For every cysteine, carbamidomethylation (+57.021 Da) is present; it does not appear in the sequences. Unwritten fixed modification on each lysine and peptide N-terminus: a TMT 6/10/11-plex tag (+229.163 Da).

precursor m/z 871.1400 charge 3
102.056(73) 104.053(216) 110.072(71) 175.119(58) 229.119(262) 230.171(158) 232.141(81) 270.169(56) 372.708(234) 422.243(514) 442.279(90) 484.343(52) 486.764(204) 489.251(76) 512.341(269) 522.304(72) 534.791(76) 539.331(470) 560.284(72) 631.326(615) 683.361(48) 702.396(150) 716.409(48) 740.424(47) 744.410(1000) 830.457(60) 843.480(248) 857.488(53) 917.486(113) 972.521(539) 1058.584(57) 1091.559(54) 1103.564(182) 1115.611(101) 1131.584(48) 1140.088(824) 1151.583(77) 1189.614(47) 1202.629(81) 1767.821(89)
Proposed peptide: LAM(ox)LQEHVESLGPISDLASTVR
Confidence: toss-up
Precursor neutral mass: 2610.398 Da
Peak labels:
Imm-E 102.056
Imm-M 104.053
Imm-H 110.072
y1 175.119
tag ion 230.171
b7^2+ 534.791
b10-H2O^2+ 683.361
b15-NH3^2+ 917.486
y10 1058.584
y11 1115.611
Likely interfering peptide: SGDAAIVEMVPGKPMCVESFSQYPPLGR, charge 4, m/z 870.95; its peaks: y2 232.141, y4 442.279, b3 489.251, y5 539.331, b4 560.284, b5 631.326, y6 702.396, b6 744.410, y7 830.457, b7 843.480, b8 972.521, b9 1103.564, y10 1151.583, b10 1202.629, y15 1767.821

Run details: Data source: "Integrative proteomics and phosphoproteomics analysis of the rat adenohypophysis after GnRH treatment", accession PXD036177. organism=Rattus norvegicus. Experimental condition: material: adenohypophysis; multiplexed conditions: negative control and GnRH (gonadorelin) treated. Digestion was done with trypsin. Spectra were recorded on Q Exactive HF using HCD fragmentation.